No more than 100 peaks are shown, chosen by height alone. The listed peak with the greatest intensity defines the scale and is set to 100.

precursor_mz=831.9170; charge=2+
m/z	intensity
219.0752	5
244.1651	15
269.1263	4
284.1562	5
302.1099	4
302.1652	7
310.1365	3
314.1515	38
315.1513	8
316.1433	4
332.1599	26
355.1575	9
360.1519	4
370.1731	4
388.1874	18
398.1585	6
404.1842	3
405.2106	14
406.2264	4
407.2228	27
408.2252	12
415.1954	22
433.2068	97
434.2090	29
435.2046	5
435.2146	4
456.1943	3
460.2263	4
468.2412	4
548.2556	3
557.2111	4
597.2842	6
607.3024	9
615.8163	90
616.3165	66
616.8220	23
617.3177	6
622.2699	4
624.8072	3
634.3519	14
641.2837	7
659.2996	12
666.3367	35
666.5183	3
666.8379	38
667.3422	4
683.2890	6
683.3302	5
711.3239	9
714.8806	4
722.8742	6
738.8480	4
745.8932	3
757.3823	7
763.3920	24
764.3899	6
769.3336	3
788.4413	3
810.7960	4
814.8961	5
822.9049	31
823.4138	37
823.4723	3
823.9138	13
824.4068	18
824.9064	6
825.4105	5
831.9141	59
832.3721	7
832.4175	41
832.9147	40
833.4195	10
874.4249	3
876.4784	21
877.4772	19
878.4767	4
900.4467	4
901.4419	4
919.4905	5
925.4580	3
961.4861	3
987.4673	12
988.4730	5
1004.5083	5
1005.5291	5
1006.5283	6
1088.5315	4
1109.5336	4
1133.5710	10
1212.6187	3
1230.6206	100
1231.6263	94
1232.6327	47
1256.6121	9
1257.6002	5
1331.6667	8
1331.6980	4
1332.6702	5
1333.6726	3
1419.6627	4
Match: MSLTPEQIENIYPK 0.99
Modifications: none; Chemical formula: C74H119N17O24S; Precursor mass error: -8.4 ppm; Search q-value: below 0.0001; Neutral mass: 1661.819 Da; Order not fixed by the main ion series: M1-S2, N10-I11, P13-K14
Assigned peaks:
1230.6206 → y10
433.2068 → b4
1231.6263 → y10 M+1
615.8163 → y10^2+
616.3165 → y10^2+ M+1
831.9141 → precursor^2+
1232.6327 → y10 M+2
832.4175 → precursor^2+ M+1
832.9147 → precursor^2+ M+2
666.8379 → y11^2+ M+1
314.1515 → b3-H2O
823.4138 → precursor-NH3^2+
666.3367 → y11^2+
822.9049 → precursor-H2O^2+
434.2090 → b4 M+1
407.2228 → y3
332.1599 → b3
763.3920 → y6
616.8220 → y10^2+ M+2
415.1954 → b4-H2O
876.4784 → y7
877.4772 → y7 M+1
244.1651 → y2
405.2106 → a4
634.3519 → y5
823.9138 → precursor-NH3^2+ M+1
659.2996 → b6
408.2252 → y3 M+1
1133.5710 → y9
833.4195 → precursor^2+ M+3
355.1575 → int(PEQ)
607.3024 → y10-NH3^2+
711.3239 → int(PEQIEN)
1256.6121 → b11
641.2837 → b6-H2O
757.3823 → y13-H2O^2+
597.2842 → int(PEQIE)
722.8742 → y12^2+
764.3899 → y6 M+1
219.0752 → b2
1331.6980 → y11
435.2146 → b4 M+2
468.2412 → int(PEQI)
667.3422 → y11^2+ M+2
1419.6627 → b12
878.4767 → y7 M+2
900.4467 → b8
769.3336 → b7-H2O
1212.6187 → y10-H2O

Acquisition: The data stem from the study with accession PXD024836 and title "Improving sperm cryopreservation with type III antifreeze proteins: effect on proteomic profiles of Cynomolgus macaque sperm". Sample details: organism: Macaca fascicularis; material: sperm. The digesting enzyme was trypsin. Instrument of acquisition: timsTOF Pro.